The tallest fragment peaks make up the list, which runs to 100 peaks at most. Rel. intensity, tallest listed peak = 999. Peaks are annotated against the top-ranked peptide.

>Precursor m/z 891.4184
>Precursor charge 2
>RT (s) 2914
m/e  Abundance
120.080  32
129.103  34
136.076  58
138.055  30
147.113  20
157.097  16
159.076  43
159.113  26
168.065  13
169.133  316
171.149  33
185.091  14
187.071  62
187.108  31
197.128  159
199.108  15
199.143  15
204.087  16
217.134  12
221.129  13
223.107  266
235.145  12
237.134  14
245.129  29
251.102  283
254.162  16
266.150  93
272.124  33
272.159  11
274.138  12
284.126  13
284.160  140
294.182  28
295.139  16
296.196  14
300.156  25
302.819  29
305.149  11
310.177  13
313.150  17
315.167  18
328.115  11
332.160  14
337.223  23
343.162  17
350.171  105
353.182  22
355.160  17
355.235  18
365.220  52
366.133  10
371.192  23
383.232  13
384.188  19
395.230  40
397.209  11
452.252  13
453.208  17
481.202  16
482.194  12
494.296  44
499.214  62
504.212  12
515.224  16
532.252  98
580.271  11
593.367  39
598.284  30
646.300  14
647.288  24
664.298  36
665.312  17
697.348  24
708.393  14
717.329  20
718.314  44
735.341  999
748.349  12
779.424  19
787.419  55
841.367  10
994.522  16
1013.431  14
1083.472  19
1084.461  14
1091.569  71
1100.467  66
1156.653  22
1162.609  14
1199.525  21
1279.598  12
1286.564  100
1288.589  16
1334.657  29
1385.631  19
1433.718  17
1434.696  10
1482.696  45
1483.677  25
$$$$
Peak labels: 136.08 [Y immonium]; 159.08 [a2+]; 187.07 [b2+]; 266.15 [internal PVS-H2O]; 272.16 [a3+]; 274.14 [internal SVS]; 284.16 [internal PVS]; 300.16 [b3+]; 332.16 [internal VSY-H2O]; 350.17 [internal VSY]; 397.21 [b4+]; 482.19 [y4+]; 532.25 [internal YDPR]; 717.33 [y6-H2O+]; 718.31 [y6-NH3+]; 735.34 [y6+]; 1013.43 [y8+]; 1100.47 [y9+]; 1199.53 [y10+]; 1286.56 [y11+]; 1385.63 [y12+]; 1482.70 [y13+]
ID: DAIPVSVSYDPRYDNA
Confidence in the match: firm, 99%
Mods: none
Calculated mass: 1780.8268 Da
Error: -2.5 ppm
Intensity explained: 43%
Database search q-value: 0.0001
Observed mass: 1780.822 Da
Stretches of unproven order: D1-A2, Y9-D10, P11-R12, Y13-A16

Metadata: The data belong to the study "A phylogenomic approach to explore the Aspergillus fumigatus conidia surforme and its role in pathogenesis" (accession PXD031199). Protease used: trypsin. Instrument for these spectra: Q Exactive HF.